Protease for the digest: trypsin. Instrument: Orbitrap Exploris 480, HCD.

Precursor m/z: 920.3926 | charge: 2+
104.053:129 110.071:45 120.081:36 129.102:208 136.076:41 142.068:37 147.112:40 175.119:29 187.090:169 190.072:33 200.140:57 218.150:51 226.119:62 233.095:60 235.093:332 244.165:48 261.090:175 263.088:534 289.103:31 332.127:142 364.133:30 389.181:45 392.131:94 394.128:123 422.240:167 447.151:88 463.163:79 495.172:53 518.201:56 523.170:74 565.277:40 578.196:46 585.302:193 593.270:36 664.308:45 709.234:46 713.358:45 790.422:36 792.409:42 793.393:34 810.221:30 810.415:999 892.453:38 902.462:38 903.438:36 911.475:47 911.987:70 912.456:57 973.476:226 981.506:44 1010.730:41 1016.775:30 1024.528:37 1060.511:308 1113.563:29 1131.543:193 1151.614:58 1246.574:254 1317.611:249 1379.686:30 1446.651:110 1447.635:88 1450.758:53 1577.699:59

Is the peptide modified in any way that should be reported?
Negative.

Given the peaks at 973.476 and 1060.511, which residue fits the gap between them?
The gap equals 87.035 and corresponds to serine (S), which has a residue mass of 87.032.

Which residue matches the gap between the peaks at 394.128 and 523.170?
That is a gap of 129.042, so it matches glutamate (E) (residue mass 129.043).

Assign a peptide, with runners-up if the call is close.
MMMEADASYPQYGFAK
Confidence: high, 99%

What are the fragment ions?
- 104.053: imm. M
- 120.081: imm. F
- 129.102: y1-H2O
- 136.076: imm. Y
- 147.112: y1
- 200.140: y2-H2O
- 218.150: y2
- 226.119: int(PQ)
- 233.095: int(ME-CO)
- 235.093: a2
- 261.090: int(ME)
- 263.088: b2
- 332.127: int(MEA)
- 389.181: int(YPQ)
- 392.131: int(MME)
- 394.128: b3
- 422.240: y4
- 447.151: int(MEAD)
- 495.172: a4
- 523.170: b4
- 585.302: y5
- 593.270: int(PQYGF)
- 664.308: int(PQYGFA)
- 709.234: b6
- 713.358: y6
- 793.393: y7-NH3
- 810.415: y7
- 973.476: y8
- 1060.511: y9
- 1131.543: y10
- 1246.574: y11
- 1317.611: y12
- 1446.651: y13
- 1577.699: y14

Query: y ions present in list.
y1, y2, y4, y5, y6, y7, y8, y9, y10, y11, y12, y13 and y14.